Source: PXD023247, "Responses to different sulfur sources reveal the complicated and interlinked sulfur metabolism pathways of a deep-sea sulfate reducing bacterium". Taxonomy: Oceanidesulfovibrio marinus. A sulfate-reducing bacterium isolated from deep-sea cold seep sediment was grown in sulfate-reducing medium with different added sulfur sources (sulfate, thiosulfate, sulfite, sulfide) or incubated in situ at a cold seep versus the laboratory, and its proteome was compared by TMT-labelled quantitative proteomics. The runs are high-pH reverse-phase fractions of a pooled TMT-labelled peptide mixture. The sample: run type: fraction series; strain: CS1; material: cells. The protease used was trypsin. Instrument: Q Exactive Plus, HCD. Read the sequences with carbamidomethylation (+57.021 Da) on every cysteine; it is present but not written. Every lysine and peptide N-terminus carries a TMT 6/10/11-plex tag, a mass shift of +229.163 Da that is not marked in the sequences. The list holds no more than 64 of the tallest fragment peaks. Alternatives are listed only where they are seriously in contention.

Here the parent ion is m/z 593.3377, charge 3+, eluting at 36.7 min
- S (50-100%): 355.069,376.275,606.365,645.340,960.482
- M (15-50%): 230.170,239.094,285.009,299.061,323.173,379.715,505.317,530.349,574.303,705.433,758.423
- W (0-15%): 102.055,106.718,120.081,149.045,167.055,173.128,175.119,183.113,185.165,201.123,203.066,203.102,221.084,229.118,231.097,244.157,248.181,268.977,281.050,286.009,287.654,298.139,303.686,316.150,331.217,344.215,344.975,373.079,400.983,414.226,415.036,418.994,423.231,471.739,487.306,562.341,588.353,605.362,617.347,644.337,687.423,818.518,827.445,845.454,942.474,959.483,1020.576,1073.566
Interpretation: TNEAISDIVTEK
Chance of being right: 99%
Mods: only the fixed ones | Molecular formula: C71[13C]8H134N16[15N]2O27 | Mass error: +2.1 ppm | Matched intensity: 62% | Backbone bonds with an ion: 10 of 11 | Precursor neutral mass: 1776.991 Da | Order not fixed by the main ion series: N2-E3
Peak annotations:
102.06 → immonium E
173.13 → int IS-CO
183.11 → int IS-H2O
201.12 → int IS
203.07 → int SD
203.10 → int TE-CO
229.12 → int DI
230.17 → whole tag
231.10 → int TE
244.16 → y2-H2O++
298.14 → int ISD-H2O
303.69 → y3++
316.15 → int ISD
331.22 → b1
344.22 → y4-H2O++
376.28 → y1
487.31 → y2-H2O
505.32 → y2
574.30 → b3
588.35 → y3-H2O
606.37 → y3
617.35 → a4
645.34 → b4
687.42 → y4-H2O
705.43 → y4
758.42 → b5
818.52 → y5
827.45 → b6-H2O
845.45 → b6
942.47 → b7-H2O
960.48 → b7
1020.58 → y7
1073.57 → b8